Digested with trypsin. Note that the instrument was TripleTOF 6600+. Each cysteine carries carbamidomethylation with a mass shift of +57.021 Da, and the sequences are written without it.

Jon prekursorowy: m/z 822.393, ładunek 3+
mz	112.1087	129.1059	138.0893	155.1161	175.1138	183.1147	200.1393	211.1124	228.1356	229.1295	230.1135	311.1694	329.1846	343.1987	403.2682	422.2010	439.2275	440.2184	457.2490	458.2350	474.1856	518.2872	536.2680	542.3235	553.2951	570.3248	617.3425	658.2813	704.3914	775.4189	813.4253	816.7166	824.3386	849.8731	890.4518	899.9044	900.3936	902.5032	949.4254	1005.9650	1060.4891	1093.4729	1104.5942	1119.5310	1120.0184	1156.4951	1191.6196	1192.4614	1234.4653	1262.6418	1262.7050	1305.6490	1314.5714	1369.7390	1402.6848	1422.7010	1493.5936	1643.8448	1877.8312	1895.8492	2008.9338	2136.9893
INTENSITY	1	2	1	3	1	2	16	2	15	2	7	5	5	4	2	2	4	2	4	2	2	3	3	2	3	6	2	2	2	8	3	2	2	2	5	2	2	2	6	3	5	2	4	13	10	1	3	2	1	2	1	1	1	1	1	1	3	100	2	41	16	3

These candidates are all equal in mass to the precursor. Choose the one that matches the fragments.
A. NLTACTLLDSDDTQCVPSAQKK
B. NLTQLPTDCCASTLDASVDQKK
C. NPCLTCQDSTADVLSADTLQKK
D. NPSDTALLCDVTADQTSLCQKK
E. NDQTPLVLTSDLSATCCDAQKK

Answer: B, NLTQLPTDCCASTLDASVDQKK. Looking at matched b and y ions, we get 5 for A, 18 for B, 1 for C, 1 for D and 1 for E.

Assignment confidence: 99%
Matched peaks: a2 at 200.1393; b2 at 228.1356; internal TQ at 230.1135; b3-H2O at 311.1694; b3 at 329.1846; internal LTQ at 343.1987; y3 at 403.2682; b4-H2O at 439.2275; b4-NH3 at 440.2184; b4 at 457.2490; y4 at 518.2872; b5-NH3 at 553.2951; b5 at 570.3248; y6 at 704.3914; y7 at 775.4189; prec-NH3+++ at 816.7166; y8 at 890.4518; y16++ at 899.9044; y19-NH3++ at 1060.4891; y10 at 1104.5942; y20++ at 1119.5310; y11 at 1191.6196; y12 at 1262.6418; y13 at 1422.7010; y17-H2O at 1877.8312; y17 at 1895.8492; y18 at 2008.9338; y19 at 2136.9893